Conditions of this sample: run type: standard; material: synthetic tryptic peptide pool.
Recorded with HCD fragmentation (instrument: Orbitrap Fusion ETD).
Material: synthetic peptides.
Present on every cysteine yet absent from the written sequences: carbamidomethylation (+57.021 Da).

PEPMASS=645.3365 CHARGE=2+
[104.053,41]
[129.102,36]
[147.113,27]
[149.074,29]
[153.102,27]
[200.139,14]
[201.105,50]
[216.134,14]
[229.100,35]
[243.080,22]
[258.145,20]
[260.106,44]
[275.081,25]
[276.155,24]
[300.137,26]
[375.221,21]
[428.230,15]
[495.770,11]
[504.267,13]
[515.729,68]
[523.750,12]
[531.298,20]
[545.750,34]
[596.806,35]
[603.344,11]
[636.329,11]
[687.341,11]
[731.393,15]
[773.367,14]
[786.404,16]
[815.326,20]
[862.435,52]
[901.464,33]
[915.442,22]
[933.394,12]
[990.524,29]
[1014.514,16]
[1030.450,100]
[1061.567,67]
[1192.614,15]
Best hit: PMAKMQVEVEK - near certain, 99%
Modifications: none
Elemental formula: C55H96N14O17S2
Monoisotopic mass: 1288.6519 Da
Cleavages seen: 10 of 10
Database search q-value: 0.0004
Peak annotations: 104.053 immonium M, 129.102 y1-H2O, 147.113 y1, 200.139 internal-AK, 201.105 a2, 229.100 b2, 258.145 y2-H2O, 260.106 internal-MQ, 276.155 y2, 300.137 b3, 375.221 y3, 428.230 b4, 495.770 y8²⁺, 504.267 y4, 596.806 y10²⁺, 603.344 y5, 636.329 parent-H2O²⁺, 687.341 b6, 731.393 y6, 786.404 b7, 862.435 y7, 915.442 b8, 990.524 y8, 1014.514 b9, 1061.567 y9, 1192.614 y10